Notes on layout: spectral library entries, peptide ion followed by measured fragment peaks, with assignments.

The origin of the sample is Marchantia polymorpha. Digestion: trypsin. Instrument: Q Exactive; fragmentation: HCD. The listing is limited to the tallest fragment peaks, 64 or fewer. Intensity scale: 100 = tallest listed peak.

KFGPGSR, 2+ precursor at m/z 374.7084
  129.103 (100)
  620.317 (85) "y6"
  473.248 (81) "y5"
  175.120 (21) "y1"
  366.197 (18) "prec-NH3^2"
  231.150 (13)
  416.226 (13) "y4"
  358.071 (11)
  101.108 (10) "a1"
  288.008 (9)
  287.009 (9)
  120.081 (8) "F immonium"
  359.068 (7)
  276.174 (7) "b2"
  630.303 (6)
  158.094 (6) "y1-NH3"
  456.227 (5) "y5-NH3"
  357.073 (5)
  258.163 (5) "b2-H2O"
  315.657 (5)
  286.013 (4)
  647.311 (4)
  603.295 (4) "y6-NH3"
  171.115 (4)
  110.072 (4)
  112.088 (4) "R-NH3 immonium"
  357.227 (3)
  173.130 (3)
  155.119 (3)
  289.007 (3)
  259.145 (3) "b2-NH3"
  244.132 (3)
  275.128 (3)
  127.088 (3) "internal GP-CO"
  173.094 (3)
  201.125 (3)
  399.207 (3)
  340.201 (3)
  602.306 (3) "y6-H2O"
  245.127 (3) "y2-NH3"
  233.152 (3)
  208.618 (2) "y4^2"
  316.167 (2) "b3-NH3"
  102.092 (2)
  205.121 (2)
  356.071 (2)
  406.206 (2)
  455.242 (2) "y5-H2O"
  620.422 (2)
  203.141 (2)
  147.115 (2)
  319.175 (2) "y3"
  155.082 (2) "internal GP"
  655.268 (2)
  398.105 (2)
  143.119 (2)
  156.361 (2)
  692.681 (2)
  197.131 (2)
  132.103 (2)
  118.087 (2)
  147.078 (2)
  155.202 (2)
Confidence in the match: almost certain

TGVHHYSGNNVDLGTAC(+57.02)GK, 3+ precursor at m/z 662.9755
  210.026 (100)
  821.384 (67) "y8"
  534.239 (64) "b10^2"
  593.274 (46) "y6"
  691.417 (37)
  404.997 (34)
  524.744 (30)
  566.262 (26) "y11-NH3^2"
  477.216 (22) "b9^2"
  706.350 (22) "y7"
  270.144 (20)
  575.266 (19) "y6-H2O"
  364.167 (18) "y3"
  258.110 (18)
  641.285 (18) "b12^2"
  1048.485 (17)
  245.187 (16)
  129.103 (15) "y1-H2O"
  645.058 (15)
  632.771 (15) "b12-NH3^2"
  525.733 (14) "b10-NH3^2"
  244.094 (14)
  583.772 (13) "b11^2"
  435.204 (12) "y4"
  288.157 (12)
  329.184 (12)
  511.728 (12)
  471.210 (11)
  395.158 (11)
  191.104 (11)
  1067.460 (10) "b10"
  520.238 (10)
  598.019 (10)
  524.243 (10)
  526.226 (10)
  419.253 (9)
  695.324 (9) "b6"
  110.072 (9) "H immonium"
  300.121 (8)
  516.232 (8)
  557.258 (8)
  953.418 (8) "b9"
  515.737 (8)
  187.108 (7) "y2-NH3"
  569.777 (7)
  561.261 (7)
  201.124 (7)
  408.197 (7)
  692.411 (7)
  532.266 (7) "b5"
  204.136 (7) "y2"
  395.206 (6) "b4"
  1049.467 (6) "b10-H2O"
  240.136 (6) "b3-H2O"
  600.258 (6)
  803.371 (6) "y8-H2O"
  255.147 (6)
  951.420 (6)
  414.235 (6)
  858.384 (5)
  156.078 (5)
  412.182 (5)
  258.145 (5) "b3"
  920.443 (5) "y9"
Confidence in the match: almost certain